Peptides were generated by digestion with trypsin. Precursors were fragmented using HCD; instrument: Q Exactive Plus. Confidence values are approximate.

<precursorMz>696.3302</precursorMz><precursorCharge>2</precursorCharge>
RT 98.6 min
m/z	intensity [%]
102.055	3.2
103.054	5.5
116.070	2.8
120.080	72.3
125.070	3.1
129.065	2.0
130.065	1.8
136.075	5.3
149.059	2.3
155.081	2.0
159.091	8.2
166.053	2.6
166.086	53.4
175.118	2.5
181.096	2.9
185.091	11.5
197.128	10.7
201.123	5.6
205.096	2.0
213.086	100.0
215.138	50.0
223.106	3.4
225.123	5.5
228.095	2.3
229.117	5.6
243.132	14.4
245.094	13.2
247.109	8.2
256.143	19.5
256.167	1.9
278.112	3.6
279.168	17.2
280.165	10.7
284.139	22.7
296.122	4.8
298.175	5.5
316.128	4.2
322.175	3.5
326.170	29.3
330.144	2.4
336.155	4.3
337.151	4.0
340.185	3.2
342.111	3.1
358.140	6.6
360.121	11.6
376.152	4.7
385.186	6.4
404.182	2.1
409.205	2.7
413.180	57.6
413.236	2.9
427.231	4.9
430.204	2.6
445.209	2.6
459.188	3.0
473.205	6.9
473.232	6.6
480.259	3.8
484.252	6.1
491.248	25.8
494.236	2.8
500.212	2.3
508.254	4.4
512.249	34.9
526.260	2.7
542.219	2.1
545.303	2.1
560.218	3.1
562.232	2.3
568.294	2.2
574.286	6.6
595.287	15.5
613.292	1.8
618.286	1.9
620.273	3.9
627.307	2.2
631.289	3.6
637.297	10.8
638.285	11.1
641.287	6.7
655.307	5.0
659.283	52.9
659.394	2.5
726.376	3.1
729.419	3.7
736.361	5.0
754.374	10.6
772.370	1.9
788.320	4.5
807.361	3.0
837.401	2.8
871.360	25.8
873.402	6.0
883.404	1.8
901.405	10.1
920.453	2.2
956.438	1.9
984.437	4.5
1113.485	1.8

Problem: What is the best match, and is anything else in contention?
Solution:
1. ELPWEVM(ox)PDLF, probability 0.99

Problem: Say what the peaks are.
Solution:
y1	166.086
y2	279.168
y4	491.248
y5	638.285
b2	243.132
b3	340.185
b4	526.260
b5	655.307
b6	754.374
b7	901.405
b9	1113.485
y4-H2O	473.232
y5-CH4SO	574.286
y5-H2O	620.273
b2-H2O	225.123
b3-H2O	322.175
b4-H2O	508.254
b5-H2O	637.297
b6-H2O	736.361
b7-H2O	883.404
a1	102.055
a2	215.138
a5	627.307
a6	726.376
internal-PDL	326.170
internal-EVM(ox)-H2O	358.140
internal-M(ox)PD	360.121
internal-EVM(ox)	376.152
internal-PWE	413.180
internal-VM(ox)PD	459.188
internal-EVM(ox)P	473.205
internal-PWEV	512.249
internal-WEVM(ox)	562.232
internal-PWEVM(ox)	659.283
immonium F	120.080
immonium W	159.091

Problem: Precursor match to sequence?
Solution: We calculate m/z 696.3312, so the error is -1.5 ppm.

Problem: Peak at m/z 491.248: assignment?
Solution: The peak at m/z 491.248 comes from y4, that is, the last 4 residues (PDLF), charge 1+.